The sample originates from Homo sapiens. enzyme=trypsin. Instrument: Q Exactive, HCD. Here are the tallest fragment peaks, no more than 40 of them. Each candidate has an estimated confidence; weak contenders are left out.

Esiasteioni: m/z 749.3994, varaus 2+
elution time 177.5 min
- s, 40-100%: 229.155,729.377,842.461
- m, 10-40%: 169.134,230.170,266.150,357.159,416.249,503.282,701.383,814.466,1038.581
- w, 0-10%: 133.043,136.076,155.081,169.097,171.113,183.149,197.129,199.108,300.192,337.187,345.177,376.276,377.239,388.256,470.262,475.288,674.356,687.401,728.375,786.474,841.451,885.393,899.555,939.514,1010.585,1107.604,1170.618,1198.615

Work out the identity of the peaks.
229.16 -> y2, 300.19 -> y3, 416.25 -> b1, 503.28 -> b2, 729.38 -> b4, 842.46 -> b5, 939.51 -> b6, 1038.58 -> b7, 1198.62 -> b8, 388.26 -> a1, 475.29 -> a2, 701.38 -> a4, 814.47 -> a5, 1010.59 -> a7, 1170.62 -> a8, 169.10 -> int AP, 169.13 -> int PV-CO, 197.13 -> int PV, 357.16 -> int PVC[Carbamidomethyl], 133.04 -> C(cam) immonium, 230.17 -> whole tag

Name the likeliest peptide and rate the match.
1) [TMT6plex]-WSPELPVC[Carbamidomethyl]API (99%)

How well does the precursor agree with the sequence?
Taking 749.4023 as the calculated m/z, the error equals -3.9 ppm.

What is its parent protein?
Beta-2-glycoprotein 1 (APOH, P02749), residues 130 to 140.

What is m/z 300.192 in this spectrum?
m/z 300.192 is identified as y3, representing the last 3 residues (API), charge 1+.